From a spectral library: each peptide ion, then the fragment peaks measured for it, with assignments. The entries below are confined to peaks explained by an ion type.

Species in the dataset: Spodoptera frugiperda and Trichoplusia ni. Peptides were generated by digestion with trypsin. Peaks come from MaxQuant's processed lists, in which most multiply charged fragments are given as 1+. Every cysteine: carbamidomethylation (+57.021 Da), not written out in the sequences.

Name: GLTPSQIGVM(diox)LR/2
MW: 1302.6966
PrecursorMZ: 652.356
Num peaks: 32
129.1022 15 GV-CO internal
143.1177 44 a2
157.0970 13 GV internal
171.1126 45 b2
175.1188 33 y1
181.0962 7 TP-H2O internal
185.0918 15 PS internal
197.1282 8 LT-H2O internal
199.1076 7 TP internal
215.1384 5 LT internal
216.0976 9 SQ internal
242.1496 4 QI internal
254.1494 5 b3-H2O
272.1594 15 b3
288.2027 5 y2
295.1397 19 PSQ-H2O internal
313.1505 25 PSQ internal
320.1267 4 GVM(diox) internal
398.2390 4 QIGV internal
426.2372 6 PSQI internal
434.2057 4 y3-NH3
451.2322 13 y3
550.3019 7 y4
607.3221 85 y5
720.4063 49 y6
831.4387 10 y7-NH3
848.4623 60 y7
918.4727 6 y8-NH3
935.4960 51 y8
1015.5258 10 y9-NH3
1032.5486 100 y9
1133.5952 8 y10
Match probability: 0.90

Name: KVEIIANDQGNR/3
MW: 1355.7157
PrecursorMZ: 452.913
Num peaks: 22
112.0870 11 R-NH3 immonium
158.0921 17 y1-NH3
175.1188 86 y1
272.1348 12 y2-NH3
289.1619 12 y2
301.1131 11 AND internal
329.1555 11 y3-NH3
342.2018 12 VEI internal
346.1826 100 y3
357.2133 17 b3
442.3017 20 a4
457.2144 48 y4-NH3
470.2970 64 b4
474.2414 61 y4
555.3860 17 a5
583.3815 33 b5
589.2661 34 y5
654.4186 12 b6
686.2819 11 y6-NH3
703.3100 24 y6
757.3186 16 y7-NH3
774.3465 14 y7
Match probability: 0.99

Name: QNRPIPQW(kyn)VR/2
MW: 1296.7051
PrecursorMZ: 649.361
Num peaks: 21
112.0872 1 R-NH3 immonium
157.1083 1 y1-H2O
158.0924 1 y1-NH3
175.1190 9 y1
226.0826 2 b2-NH3
243.1088 5 b2
382.1826 1 b3-NH3
399.2101 3 b3
447.2350 3 y3-NH3
581.3516 2 a5
592.3201 2 y4
609.3469 4 b5
672.3464 1 y5-NH3
689.3723 7 y5
834.4615 2 b7
899.5089 10 y7
1024.5281 3 b8
1038.5812 1 y8-NH3
1095.6041 2 a9
1123.5929 1 b9
1297.7167 100 prec
Match probability: 0.90